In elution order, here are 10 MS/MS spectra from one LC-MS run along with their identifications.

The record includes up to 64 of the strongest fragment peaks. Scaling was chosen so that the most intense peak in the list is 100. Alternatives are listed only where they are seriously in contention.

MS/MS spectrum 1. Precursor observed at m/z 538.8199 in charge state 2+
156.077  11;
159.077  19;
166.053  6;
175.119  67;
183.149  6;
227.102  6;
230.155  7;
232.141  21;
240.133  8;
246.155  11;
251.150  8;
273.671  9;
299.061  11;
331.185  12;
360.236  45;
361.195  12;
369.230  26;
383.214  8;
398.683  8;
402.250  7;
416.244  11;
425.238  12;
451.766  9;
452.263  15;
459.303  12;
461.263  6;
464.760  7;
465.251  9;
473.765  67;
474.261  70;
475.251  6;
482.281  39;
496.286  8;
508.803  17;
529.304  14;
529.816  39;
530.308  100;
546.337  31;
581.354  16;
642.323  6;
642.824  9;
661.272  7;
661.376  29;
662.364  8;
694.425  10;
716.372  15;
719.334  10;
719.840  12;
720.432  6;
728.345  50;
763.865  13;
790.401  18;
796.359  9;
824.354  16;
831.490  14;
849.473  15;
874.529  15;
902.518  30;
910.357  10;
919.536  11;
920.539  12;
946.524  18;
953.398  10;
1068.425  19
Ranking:
- IPERVVHAR (confidence 99%)
Modified residues: none
Stretches of unproven order: I1-E3
Explained peaks: y(1)+ at 175.119, a(2)+ at 183.149, internal PE at 227.102, b(4)-NH3++ at 240.133, y(2)+ at 246.155, y(6)++ at 369.230, y(3)+ at 383.214, b(7)++ at 416.244, y(7)-NH3++ at 425.238, b(8)++ at 451.766, y(4)-NH3+ at 465.251, y(8)-NH3++ at 473.765, y(4)+ at 482.281, b(4)+ at 496.286, precursor-H2O++ at 529.816, precursor-NH3++ at 530.308, y(5)+ at 581.354, b(6)+ at 694.425, y(6)-NH3+ at 720.432, b(7)+ at 831.490, y(7)-NH3+ at 849.473, a(8)+ at 874.529, b(8)+ at 902.518, y(8)-NH3+ at 946.524

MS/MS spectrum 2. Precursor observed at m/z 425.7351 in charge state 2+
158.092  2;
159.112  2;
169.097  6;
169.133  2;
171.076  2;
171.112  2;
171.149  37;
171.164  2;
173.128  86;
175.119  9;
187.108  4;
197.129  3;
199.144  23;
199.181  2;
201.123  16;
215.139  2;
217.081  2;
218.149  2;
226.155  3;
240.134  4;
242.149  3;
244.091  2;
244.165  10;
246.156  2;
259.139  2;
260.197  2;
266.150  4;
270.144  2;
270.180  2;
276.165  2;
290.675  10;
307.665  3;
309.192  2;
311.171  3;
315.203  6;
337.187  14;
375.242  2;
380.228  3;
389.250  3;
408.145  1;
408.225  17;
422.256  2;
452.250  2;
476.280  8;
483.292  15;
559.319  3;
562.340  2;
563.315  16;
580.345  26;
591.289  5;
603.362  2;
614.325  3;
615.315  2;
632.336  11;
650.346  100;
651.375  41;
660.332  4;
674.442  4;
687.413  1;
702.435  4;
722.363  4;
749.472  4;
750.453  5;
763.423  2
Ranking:
- SLSSSITR (confidence 99%)
Modified residues: none
Stretches of unproven order: none
Explained peaks: y(1)-NH3+ at 158.092, a(2)+ at 173.128, y(1)+ at 175.119, internal IT-H2O at 197.129, b(2)+ at 201.123, internal IT at 215.139, y(2)-NH3+ at 259.139, b(3)-H2O+ at 270.144, y(2)+ at 276.165, y(3)+ at 389.250, y(4)+ at 476.280, y(5)+ at 563.315, y(6)-H2O+ at 632.336, y(6)+ at 650.346, y(7)+ at 763.423
Likely also present: VVAPPAAPK, 2+, precursor 425.26. Ions: b(2)+ at 199.144, y(2)+ at 244.165, b(3)+ at 270.180, y(3)+ at 315.203, y(5)+ at 483.292, y(6)+ at 580.345, y(8)+ at 750.453

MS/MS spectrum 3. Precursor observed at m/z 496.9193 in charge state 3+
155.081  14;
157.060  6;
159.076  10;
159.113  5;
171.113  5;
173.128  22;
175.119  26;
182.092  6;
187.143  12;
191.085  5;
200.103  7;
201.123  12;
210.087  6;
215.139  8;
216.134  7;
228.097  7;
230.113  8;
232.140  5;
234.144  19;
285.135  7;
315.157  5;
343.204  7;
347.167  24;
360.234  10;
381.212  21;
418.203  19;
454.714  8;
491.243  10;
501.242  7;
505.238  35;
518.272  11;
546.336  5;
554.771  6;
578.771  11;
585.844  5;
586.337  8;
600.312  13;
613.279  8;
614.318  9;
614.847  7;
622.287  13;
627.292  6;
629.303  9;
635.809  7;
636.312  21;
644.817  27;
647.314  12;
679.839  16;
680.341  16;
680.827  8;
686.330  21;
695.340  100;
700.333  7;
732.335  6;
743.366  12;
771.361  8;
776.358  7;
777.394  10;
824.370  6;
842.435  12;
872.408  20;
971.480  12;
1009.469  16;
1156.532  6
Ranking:
- VTQRDLEEHFSK (confidence 99%)
Modified residues: none
Stretches of unproven order: Q3-D5, S11-K12
Explained peaks: a(2)+ at 173.128, b(2)+ at 201.123, y(2)-H2O+ at 216.134, internal TQ at 230.113, y(2)+ at 234.144, internal HF at 285.135, y(5)-H2O++ at 315.157, y(3)+ at 381.212, precursor-NH3+++ at 491.243, y(4)-NH3+ at 501.242, y(4)+ at 518.272, b(9)++ at 554.771, b(5)+ at 600.312, y(5)-H2O+ at 629.303, y(10)-H2O++ at 635.809, y(10)++ at 644.817, y(5)+ at 647.314, y(11)-H2O++ at 686.330, y(11)++ at 695.340, y(6)+ at 776.358, b(7)+ at 842.435, y(7)-NH3+ at 872.408, b(8)+ at 971.480

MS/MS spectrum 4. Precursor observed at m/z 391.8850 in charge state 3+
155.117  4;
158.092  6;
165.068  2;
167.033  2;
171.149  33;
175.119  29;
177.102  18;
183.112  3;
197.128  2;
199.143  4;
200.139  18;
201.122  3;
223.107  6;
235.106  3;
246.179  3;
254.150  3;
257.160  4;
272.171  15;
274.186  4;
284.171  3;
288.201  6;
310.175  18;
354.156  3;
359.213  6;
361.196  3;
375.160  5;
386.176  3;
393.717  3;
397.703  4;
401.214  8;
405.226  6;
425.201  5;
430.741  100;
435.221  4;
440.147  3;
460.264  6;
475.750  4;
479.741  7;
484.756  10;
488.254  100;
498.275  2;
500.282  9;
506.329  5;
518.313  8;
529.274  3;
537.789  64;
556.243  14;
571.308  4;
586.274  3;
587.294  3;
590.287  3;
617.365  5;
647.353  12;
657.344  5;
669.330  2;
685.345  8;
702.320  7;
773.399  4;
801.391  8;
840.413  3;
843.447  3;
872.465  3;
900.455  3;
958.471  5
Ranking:
- VVDGREIMVR (confidence 99%)
Modified residues: none
Stretches of unproven order: G4-R5
Explained peaks: y(1)-NH3+ at 158.092, a(2)+ at 171.149, y(1)+ at 175.119, b(2)+ at 199.143, y(2)-NH3+ at 257.160, y(2)+ at 274.186, y(6)-NH3++ at 393.717, y(3)+ at 405.226, y(7)++ at 430.741, y(8)-NH3++ at 479.741, y(8)++ at 488.254, y(4)+ at 518.313, y(9)-NH3++ at 529.274, y(9)++ at 537.789, y(5)+ at 647.353, y(7)-NH3+ at 843.447, a(8)+ at 872.465, b(8)+ at 900.455, y(8)-NH3+ at 958.471

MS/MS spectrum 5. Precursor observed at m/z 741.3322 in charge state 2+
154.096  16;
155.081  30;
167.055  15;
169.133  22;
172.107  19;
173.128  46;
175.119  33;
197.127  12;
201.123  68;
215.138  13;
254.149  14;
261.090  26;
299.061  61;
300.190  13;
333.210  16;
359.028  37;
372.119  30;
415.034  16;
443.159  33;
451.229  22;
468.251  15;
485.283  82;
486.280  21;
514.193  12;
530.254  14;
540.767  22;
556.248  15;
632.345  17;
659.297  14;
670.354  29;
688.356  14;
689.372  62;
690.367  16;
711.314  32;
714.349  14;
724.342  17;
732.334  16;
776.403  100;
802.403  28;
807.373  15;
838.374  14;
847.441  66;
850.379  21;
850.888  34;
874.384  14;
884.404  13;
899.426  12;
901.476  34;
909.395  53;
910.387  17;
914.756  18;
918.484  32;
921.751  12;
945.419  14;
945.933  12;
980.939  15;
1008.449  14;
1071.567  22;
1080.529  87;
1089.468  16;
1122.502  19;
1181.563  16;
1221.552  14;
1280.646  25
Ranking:
- MEVNVSYEPEER (confidence 90%)
Modified residues: none
Stretches of unproven order: M1-E2, S6-Y7, P9-E11
Explained peaks: y(1)+ at 175.119, b(2)+ at 261.090, y(4)+ at 530.254, b(5)-NH3+ at 556.248, y(5)+ at 659.297, precursor-H2O++ at 732.334, y(7)+ at 909.395, y(8)+ at 1008.449, y(9)+ at 1122.502, y(10)+ at 1221.552

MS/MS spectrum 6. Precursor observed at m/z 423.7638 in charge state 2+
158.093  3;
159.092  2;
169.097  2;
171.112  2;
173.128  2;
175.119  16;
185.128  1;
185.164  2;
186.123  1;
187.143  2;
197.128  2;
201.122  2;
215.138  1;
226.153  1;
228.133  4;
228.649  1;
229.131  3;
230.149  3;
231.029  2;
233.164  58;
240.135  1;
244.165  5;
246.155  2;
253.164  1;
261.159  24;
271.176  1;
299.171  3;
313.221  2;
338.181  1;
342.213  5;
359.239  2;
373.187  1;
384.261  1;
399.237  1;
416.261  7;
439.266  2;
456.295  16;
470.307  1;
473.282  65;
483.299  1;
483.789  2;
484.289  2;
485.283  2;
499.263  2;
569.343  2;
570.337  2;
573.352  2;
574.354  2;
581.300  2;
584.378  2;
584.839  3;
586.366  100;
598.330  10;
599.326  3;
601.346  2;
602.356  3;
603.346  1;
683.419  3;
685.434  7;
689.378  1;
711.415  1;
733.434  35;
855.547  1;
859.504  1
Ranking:
- IFIGGLAR (confidence 99%)
Modified residues: none
Stretches of unproven order: none
Explained peaks: y(1)-NH3+ at 158.093, internal IG at 171.112, y(1)+ at 175.119, internal LA at 185.128, internal IGG at 228.133, y(2)-NH3+ at 229.131, a(2)+ at 233.164, y(2)+ at 246.155, b(2)+ at 261.159, internal GGLA at 299.171, y(3)-NH3+ at 342.213, y(3)+ at 359.239, y(4)-NH3+ at 399.237, y(4)+ at 416.261, y(5)+ at 473.282, y(6)-NH3+ at 569.343, y(6)+ at 586.366, y(7)+ at 733.434
Likely also present: VLRDNIQGITKPAIR, 4+, precursor 424.26. Ions: y(4)+ at 456.295, b(4)+ at 484.289, b(5)+ at 598.330, y(6)+ at 685.434, b(6)+ at 711.415

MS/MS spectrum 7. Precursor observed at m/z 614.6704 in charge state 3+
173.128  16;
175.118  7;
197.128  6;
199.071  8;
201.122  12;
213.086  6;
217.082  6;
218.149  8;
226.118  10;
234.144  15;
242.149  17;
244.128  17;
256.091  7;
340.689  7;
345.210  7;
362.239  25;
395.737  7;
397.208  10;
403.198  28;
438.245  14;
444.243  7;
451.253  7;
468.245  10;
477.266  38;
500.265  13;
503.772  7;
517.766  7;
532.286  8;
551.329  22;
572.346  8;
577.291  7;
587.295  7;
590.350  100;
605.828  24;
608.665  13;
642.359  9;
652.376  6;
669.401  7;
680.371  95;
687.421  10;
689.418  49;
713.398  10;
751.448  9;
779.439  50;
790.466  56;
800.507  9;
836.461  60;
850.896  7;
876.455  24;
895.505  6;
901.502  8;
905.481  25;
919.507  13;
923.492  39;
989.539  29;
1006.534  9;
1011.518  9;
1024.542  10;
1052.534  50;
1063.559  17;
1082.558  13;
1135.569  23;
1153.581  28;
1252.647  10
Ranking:
- [Gln->pyro-Glu]-QIGRLEVGSETVIDKSK (confidence 99%)
Modified residues: cyclisation to pyroglutamate on the N-terminus
Stretches of unproven order: Q1-R4, S16-K17
Explained peaks: internal TV-CO at 173.128, a(2)+ at 197.128, internal SE-H2O at 199.071, internal TV at 201.122, internal SE at 217.082, y(2)+ at 234.144, internal DK at 244.128, b(6)++ at 340.689, y(6)++ at 345.210, y(3)+ at 362.239, y(7)++ at 395.737, b(4)+ at 438.245, internal IDKS at 444.243, y(8)-H2O++ at 451.253, y(4)+ at 477.266, y(9)++ at 503.772, b(10)-H2O++ at 517.766, y(10)++ at 532.286, b(5)+ at 551.329, b(11)++ at 577.291, y(5)+ at 590.350, precursor-H2O+++ at 608.665, a(6)+ at 652.376, b(6)+ at 680.371, y(6)+ at 689.418, a(7)+ at 751.448, b(7)+ at 779.439, y(7)+ at 790.466, b(8)+ at 836.461, y(8)-H2O+ at 901.502, b(9)-H2O+ at 905.481, y(8)+ at 919.507, b(9)+ at 923.492, y(9)+ at 1006.534, a(10)+ at 1024.542, b(10)+ at 1052.534, y(10)+ at 1063.559, b(11)-H2O+ at 1135.569, b(11)+ at 1153.581, b(12)+ at 1252.647

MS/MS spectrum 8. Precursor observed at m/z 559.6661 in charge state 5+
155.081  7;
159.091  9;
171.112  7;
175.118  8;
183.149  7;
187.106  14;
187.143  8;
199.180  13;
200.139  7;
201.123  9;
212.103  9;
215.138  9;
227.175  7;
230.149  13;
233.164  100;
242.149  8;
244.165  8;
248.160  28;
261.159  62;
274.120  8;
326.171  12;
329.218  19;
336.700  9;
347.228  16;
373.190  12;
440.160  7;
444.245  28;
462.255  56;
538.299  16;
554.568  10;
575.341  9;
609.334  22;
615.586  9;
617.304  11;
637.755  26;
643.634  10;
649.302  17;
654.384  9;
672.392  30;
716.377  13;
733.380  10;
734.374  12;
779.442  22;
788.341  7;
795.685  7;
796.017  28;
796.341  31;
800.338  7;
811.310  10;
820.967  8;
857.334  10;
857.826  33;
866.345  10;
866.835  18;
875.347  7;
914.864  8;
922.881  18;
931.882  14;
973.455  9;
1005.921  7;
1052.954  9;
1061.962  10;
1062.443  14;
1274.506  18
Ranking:
- LFIQTMDPDHEDRFDFDPLDVTK (confidence 90%)
Modified residues: none
Stretches of unproven order: L1-F2, I3-D7, P8-D17, T22-K23
Explained peaks: internal VT at 201.123, y(2)-H2O+ at 230.149, a(2)+ at 233.164, internal IQ at 242.149, y(2)+ at 248.160, b(2)+ at 261.159, internal DPL at 326.171, y(3)-H2O+ at 329.218, y(6)++ at 336.700, y(3)+ at 347.228, y(4)-H2O+ at 444.245, y(4)+ at 462.255, y(5)+ at 575.341, y(16)+++ at 649.302, y(6)-H2O+ at 654.384, y(6)+ at 672.392, b(6)-H2O+ at 716.377, y(16)++ at 973.455, b(17)-H2O++ at 1052.954, b(17)++ at 1061.962

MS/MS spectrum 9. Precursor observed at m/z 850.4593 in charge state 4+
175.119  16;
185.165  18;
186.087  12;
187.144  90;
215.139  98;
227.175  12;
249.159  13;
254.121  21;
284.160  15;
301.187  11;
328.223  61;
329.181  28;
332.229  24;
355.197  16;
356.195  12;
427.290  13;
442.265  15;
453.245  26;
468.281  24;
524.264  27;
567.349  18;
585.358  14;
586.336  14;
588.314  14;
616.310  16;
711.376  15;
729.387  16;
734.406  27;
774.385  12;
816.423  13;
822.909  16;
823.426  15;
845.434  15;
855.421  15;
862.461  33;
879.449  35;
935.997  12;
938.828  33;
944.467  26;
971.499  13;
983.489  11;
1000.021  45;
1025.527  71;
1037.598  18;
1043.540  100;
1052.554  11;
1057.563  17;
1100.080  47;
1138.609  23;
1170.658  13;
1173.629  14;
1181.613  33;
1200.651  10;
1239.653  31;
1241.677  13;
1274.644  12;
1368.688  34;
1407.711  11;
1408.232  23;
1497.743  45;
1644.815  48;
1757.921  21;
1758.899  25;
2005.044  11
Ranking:
- TLLVSAPGLGQYISGAILFEETLYQSTVDGKK (confidence 99%)
Modified residues: none
Stretches of unproven order: T1-L2, S5-A6, P7-Q11, S26-D29, G30-K32
Explained peaks: internal GQ at 186.087, a(2)+ at 187.144, b(2)+ at 215.139, internal LL at 227.175, b(3)+ at 328.223, internal ISGA at 329.181, y(3)+ at 332.229, internal VSAP at 355.197, internal GLGQ at 356.195, b(4)+ at 427.290, internal PGLGQ at 453.245, b(6)-H2O+ at 567.349, b(6)+ at 585.358, internal PGLGQY at 616.310, y(7)+ at 734.406, y(14)++ at 822.909, y(8)-NH3+ at 845.434, y(8)+ at 862.461, y(15)++ at 879.449, y(16)++ at 935.997, y(26)+++ at 938.828, y(17)++ at 971.499, y(18)++ at 1000.021, y(9)+ at 1025.527, b(11)+ at 1037.598, y(19)++ at 1043.540, y(20)++ at 1100.080, y(10)+ at 1138.609, y(21)++ at 1181.613, b(12)+ at 1200.651, y(11)+ at 1239.653, y(12)+ at 1368.688, y(26)++ at 1407.711, y(13)+ at 1497.743, y(14)+ at 1644.815

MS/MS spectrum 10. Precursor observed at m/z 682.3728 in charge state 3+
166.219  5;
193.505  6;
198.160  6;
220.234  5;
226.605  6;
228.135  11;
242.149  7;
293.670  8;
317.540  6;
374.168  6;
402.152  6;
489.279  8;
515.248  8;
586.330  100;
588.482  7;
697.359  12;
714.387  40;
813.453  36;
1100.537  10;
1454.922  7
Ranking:
- MVLELQRRFQGTPLSNR (confidence 90%)
Modified residues: none
Stretches of unproven order: M1-L5, R7-T12, L14-R17
Explained peaks: internal LQ at 242.149, y(5)++ at 293.670, y(4)+ at 489.279, b(5)+ at 586.330, b(6)-NH3+ at 697.359, b(6)+ at 714.387

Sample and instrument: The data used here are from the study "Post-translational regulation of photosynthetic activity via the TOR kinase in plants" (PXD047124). Sample from Nicotiana benthamiana. The sample: material: leaf; treatment: vehicle (DMSO). Peptides were produced with trypsin as the protease. Instrument and fragmentation method: Q Exactive, HCD.